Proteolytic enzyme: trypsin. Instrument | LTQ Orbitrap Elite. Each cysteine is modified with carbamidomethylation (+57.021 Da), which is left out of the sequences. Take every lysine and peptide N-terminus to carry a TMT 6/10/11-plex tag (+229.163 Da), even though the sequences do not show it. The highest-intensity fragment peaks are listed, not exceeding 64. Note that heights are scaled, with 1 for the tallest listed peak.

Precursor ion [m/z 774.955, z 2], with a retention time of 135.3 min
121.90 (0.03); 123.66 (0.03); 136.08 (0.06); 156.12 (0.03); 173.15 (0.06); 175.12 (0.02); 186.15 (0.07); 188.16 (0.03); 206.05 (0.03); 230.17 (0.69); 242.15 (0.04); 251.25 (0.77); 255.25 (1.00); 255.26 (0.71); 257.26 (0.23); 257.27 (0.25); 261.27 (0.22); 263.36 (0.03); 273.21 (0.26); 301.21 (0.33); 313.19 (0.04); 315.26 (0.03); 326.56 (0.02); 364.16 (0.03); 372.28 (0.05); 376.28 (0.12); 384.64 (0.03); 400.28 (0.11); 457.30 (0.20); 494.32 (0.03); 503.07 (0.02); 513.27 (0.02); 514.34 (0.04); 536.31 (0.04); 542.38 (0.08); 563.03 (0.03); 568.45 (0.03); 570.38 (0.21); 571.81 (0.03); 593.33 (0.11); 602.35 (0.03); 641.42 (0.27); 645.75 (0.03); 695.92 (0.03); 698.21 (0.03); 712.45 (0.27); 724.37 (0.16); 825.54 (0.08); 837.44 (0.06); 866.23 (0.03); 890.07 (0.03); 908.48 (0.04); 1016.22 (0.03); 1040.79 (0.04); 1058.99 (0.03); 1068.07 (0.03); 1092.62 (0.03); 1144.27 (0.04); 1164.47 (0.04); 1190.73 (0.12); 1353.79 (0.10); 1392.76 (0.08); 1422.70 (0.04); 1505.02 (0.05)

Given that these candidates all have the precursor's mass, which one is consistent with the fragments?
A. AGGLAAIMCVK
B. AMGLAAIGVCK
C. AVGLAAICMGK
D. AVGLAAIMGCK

Option: D; peptide: AVGLAAIMGCK. How many b and y ions match? 2 for A, 4 for B, 12 for C and 14 for D.

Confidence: very strong, 99%
Peak assignments: 230.17: intact tag; 242.15: int. GLA; 273.21: a1; 301.21: b1; 313.19: int. GLAA; 372.28: a2; 376.28: y1; 400.28: b2; 457.30: b3; 536.31: y2; 542.38: a4; 570.38: b4; 593.33: y3; 641.42: b5; 712.45: b6; 724.37: y4; 825.54: b7; 837.44: y5; 908.48: y6; 1092.62: y8